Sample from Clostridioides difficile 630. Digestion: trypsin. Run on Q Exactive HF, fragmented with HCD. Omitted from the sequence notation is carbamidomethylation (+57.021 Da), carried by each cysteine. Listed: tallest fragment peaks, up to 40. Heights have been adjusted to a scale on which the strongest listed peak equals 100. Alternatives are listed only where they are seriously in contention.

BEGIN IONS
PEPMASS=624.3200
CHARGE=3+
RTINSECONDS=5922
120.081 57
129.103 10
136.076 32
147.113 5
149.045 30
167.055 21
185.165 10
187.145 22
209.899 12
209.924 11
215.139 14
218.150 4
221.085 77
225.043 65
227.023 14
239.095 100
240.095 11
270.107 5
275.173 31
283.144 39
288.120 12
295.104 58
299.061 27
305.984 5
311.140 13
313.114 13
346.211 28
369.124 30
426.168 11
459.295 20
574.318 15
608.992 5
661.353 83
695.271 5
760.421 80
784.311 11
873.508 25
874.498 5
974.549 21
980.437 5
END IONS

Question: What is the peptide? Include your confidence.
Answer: FYDASEALTLVSDIAGAK
Match probability: 99%

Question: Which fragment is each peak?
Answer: 120.081 F immonium | 129.103 y1-H2O | 136.076 Y immonium | 147.113 y1 | 187.145 internal-LT-CO | 215.139 internal-LT | 218.150 y2 | 270.107 internal-ASE-H2O | 275.173 y3 | 283.144 a2 | 288.120 internal-ASE | 311.140 b2 | 346.211 y4 | 426.168 b3 | 459.295 y5 | 574.318 y6 | 661.353 y7 | 695.271 b6-H2O | 760.421 y8 | 784.311 b7 | 873.508 y9 | 974.549 y10 | 980.437 b9-H2O

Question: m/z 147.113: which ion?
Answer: The peak at m/z 147.113 is y1: the last residue (K), charge 1+.

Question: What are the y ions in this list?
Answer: y1, y2, y3, y4, y5, y6, y7, y8, y9 and y10.

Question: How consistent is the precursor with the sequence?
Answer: Computed m/z 624.3193, giving +1.2 ppm error.